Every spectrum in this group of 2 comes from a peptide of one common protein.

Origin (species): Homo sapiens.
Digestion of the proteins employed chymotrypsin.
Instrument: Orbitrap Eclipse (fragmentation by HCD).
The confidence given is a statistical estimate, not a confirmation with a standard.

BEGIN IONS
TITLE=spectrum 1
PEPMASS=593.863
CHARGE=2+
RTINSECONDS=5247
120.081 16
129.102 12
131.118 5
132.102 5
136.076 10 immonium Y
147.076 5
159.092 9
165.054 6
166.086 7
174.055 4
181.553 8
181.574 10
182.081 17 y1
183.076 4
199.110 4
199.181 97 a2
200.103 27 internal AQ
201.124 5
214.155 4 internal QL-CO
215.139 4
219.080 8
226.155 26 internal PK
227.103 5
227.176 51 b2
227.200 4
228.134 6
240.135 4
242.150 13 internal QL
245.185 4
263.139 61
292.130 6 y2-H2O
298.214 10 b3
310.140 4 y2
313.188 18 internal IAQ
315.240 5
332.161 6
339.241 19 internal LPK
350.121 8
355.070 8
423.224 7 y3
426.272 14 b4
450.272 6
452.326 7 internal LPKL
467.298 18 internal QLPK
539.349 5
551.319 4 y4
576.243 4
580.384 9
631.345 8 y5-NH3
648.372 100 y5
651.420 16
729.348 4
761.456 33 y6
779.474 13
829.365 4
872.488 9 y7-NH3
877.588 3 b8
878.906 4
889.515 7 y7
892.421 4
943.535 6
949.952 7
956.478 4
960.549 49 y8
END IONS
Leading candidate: LIAQLPKLQY [high]

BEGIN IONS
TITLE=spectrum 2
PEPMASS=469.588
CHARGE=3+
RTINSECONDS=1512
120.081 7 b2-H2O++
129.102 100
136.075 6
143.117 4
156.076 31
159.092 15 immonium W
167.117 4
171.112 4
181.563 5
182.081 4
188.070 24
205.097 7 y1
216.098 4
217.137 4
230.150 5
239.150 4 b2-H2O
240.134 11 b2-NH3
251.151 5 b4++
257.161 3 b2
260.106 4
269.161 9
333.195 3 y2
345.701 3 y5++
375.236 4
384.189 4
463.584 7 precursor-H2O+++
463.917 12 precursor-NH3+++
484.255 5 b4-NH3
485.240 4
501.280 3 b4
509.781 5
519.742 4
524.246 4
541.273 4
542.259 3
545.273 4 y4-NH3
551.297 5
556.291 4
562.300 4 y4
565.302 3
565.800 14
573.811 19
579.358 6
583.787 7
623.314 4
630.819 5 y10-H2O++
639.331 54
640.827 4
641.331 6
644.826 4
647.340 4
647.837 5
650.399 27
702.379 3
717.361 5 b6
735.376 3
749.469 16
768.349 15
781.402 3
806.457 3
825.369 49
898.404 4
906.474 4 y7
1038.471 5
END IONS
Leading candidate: KQMLSEKQTKW [high]

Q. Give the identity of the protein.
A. WASH complex subunit 5 (WASHC5, Q12768).

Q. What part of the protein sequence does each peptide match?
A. KQMLSEKQTKW (429-439), LIAQLPKLQY (1047-1056).

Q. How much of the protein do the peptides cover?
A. 21 out of 1159 residues (2%).